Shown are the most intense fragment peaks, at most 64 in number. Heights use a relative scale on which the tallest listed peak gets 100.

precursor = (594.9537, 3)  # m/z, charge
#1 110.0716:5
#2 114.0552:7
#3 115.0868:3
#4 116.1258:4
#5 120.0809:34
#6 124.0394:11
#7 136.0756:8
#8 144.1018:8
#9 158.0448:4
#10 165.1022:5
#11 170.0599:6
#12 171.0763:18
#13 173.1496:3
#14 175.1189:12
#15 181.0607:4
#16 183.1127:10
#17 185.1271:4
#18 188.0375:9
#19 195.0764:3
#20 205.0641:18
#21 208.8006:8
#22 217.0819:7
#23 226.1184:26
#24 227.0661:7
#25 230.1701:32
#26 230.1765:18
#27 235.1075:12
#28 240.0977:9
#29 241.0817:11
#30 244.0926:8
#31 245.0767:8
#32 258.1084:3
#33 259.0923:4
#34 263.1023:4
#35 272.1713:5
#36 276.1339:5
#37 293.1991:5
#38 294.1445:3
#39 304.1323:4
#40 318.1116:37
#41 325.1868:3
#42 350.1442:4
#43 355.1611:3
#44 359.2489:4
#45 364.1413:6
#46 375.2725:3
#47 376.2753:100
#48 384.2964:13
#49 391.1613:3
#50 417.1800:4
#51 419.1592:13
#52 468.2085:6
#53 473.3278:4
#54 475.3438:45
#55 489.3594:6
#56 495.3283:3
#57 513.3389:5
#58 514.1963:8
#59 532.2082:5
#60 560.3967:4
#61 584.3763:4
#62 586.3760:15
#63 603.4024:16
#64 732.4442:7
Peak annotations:
| m/z | ion |
|---|---|
| 114.0552 | b1 |
| 120.0809 | imm. F |
| 171.0763 | b2 |
| 205.0641 | internal GM(ox) |
| 217.0819 | internal DE-28 |
| 227.0661 | internal DE-18 |
| 230.1701 | cleaved tag |
| 235.1075 | internal DF-28 |
| 240.0977 | internal EQ-18 |
| 241.0817 | internal EE-18 |
| 244.0926 | internal QD |
| 245.0767 | internal DE |
| 258.1084 | internal EQ |
| 259.0923 | internal EE |
| 263.1023 | internal DF |
| 276.1339 | internal FQ |
| 304.1323 | internal GM(ox)V |
| 318.1116 | b3 |
| 359.2489 | y1-17 |
| 376.2753 | y1 |
| 391.1613 | internal DFQ |
| 417.1800 | b4 |
| 419.1592 | internal GM(ox)VD |
| 468.2085 | b5-64 |
| 475.3438 | y2 |
| 514.1963 | b5-18 |
| 532.2082 | b5 |
| 586.3760 | y3-17 |
| 603.4024 | y3 |
| 732.4442 | y4 |
Proposed peptides:
* (ac)-AGM(ox)VDFQDEEQVK(tmt) - 99%
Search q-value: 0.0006
From protein: Cytochrome c oxidase assembly factor 7 (COA7, Q96BR5)
Residues: 2-14
Protein's organism: Homo sapiens
Order taken from the database: F6-E9

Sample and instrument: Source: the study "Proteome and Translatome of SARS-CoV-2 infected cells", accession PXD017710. Sampled organism(s): Homo sapiens. Conditions of this sample: run type: fraction series; material: cells; fraction: 1. Protein cleavage by trypsin. Mass spectrometer Q Exactive HF, fragmentation HCD.